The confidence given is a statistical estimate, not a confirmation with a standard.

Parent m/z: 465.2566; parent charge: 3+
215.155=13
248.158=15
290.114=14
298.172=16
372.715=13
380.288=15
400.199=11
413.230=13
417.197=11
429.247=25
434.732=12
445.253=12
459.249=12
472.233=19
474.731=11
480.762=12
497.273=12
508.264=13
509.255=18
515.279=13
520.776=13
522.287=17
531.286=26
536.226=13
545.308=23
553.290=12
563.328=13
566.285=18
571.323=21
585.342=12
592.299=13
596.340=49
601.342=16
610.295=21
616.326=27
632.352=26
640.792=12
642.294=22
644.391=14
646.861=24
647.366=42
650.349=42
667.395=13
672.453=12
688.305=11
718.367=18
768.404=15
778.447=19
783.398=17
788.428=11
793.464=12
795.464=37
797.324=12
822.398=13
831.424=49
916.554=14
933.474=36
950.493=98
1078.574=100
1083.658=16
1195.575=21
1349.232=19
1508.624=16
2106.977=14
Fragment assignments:
- 248.158: y2 +TK
- 563.328: y4 +W(+15.99)I
- 650.349: y5 +S
- 778.447: y6 +K
- 950.493: y8 +GD
- 1078.574: y9 +K
- 596.340: y10 2+ +L
- 646.861: y11 2+ +T
- 616.326: b6
- 372.715: b7 2+ +K
- 545.308: y4-H2O
- 933.474: y8-NH3
- 531.286: y9-NH3 2+
- 298.172: b3-H2O
- 508.264: b9-H2O 2+
- 459.249: parent-H2O 3+
- 290.114: int SW(+15.99)
- 429.247: int KGDK
Shortlist:
* TTLKGDKSW(+15.99)ITK: moderate
Neutral mass: 1392.748 Da

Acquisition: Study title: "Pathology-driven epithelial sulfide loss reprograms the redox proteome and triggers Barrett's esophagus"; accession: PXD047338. Source species: Homo sapiens. Proteins were proteolysed with trypsin. The instrument was timsTOF Pro 2.